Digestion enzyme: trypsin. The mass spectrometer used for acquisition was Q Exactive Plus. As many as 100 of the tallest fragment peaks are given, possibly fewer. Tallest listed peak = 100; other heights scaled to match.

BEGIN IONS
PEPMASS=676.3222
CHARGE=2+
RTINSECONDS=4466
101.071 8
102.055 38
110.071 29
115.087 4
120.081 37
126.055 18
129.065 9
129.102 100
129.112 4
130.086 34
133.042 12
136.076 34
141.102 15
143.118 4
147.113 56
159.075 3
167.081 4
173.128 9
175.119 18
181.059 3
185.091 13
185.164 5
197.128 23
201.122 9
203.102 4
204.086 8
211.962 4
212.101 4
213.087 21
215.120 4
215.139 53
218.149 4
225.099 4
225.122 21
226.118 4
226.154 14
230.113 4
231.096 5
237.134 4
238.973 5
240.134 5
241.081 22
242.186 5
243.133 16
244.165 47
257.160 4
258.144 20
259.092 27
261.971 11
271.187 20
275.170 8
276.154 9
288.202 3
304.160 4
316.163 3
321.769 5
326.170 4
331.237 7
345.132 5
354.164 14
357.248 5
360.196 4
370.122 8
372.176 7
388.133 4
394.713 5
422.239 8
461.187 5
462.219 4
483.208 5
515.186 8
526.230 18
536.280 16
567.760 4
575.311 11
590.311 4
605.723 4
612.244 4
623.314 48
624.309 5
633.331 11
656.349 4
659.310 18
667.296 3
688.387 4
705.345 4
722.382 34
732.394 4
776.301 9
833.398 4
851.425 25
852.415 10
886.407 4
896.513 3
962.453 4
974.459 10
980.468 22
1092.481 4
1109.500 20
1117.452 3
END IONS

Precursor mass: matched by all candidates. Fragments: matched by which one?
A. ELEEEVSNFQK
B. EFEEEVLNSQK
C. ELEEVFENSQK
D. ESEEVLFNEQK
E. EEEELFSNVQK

Answer: A
The b and y ion matches total 11 for A, 3 for B, 7 for C, 2 for D and 6 for E.

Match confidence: 99%
Fragment assignments:
m/z 101.071: immonium Q
m/z 102.055: a1
m/z 120.081: immonium F
m/z 129.102: y1-H2O
m/z 130.086: y1-NH3
m/z 147.113: y1
m/z 215.139: a2
m/z 225.122: b2-H2O
m/z 243.133: b2
m/z 257.160: y2-H2O
m/z 258.144: y2-NH3
m/z 275.170: y2
m/z 354.164: b3-H2O
m/z 370.122: internal-EEE-H2O
m/z 372.176: b3
m/z 388.133: internal-EEE
m/z 422.239: y3
m/z 483.208: b4-H2O
m/z 536.280: y4
m/z 612.244: b5-H2O
m/z 623.314: y5
m/z 722.382: y6
m/z 851.425: y7
m/z 962.453: y8-H2O
m/z 980.468: y8
m/z 1092.481: y9-NH3
m/z 1109.500: y9